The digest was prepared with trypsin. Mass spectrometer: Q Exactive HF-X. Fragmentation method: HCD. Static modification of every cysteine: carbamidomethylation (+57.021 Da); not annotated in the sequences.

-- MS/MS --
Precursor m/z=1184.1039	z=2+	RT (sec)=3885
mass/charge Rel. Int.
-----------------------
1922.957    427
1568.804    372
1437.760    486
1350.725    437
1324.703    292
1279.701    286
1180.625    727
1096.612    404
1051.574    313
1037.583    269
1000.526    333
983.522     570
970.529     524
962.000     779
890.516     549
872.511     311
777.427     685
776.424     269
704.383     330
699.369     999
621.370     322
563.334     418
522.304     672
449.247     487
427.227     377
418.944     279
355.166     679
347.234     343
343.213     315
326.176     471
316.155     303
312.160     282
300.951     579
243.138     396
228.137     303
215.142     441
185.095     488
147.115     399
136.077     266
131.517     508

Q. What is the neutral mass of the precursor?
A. Applying (m/z − 1.00728) × 2 yields 2366.193 Da.

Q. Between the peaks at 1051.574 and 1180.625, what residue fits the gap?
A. gap=129.051; residue=glutamate (E); residue mass=129.043

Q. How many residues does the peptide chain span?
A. The peptide is 21 residues long.

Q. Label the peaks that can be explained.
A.
ion	m/z
y1 +K	147.115
y3 +SL	347.234
y6 +EEV	704.383
y9 +AYI	1051.574
y10 +E	1180.625
y11 +V	1279.701
y12 +A	1350.725
y13 +S	1437.760
y14 +M	1568.804
y17 +PEQ	1922.957
y17^2	962.000
b2 +EI	243.138
b3-H2O	326.176
b4-H2O	427.227
a2	215.142
int(EVS)	316.155
int(PEQ)	355.166
Imm-Y	136.077

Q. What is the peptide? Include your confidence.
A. EITTPEQMSAVEAYIEEVSLK
Posterior probability: 99%

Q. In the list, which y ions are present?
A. y1, y3, y6, y9, y10, y11, y12, y13, y14 and y17.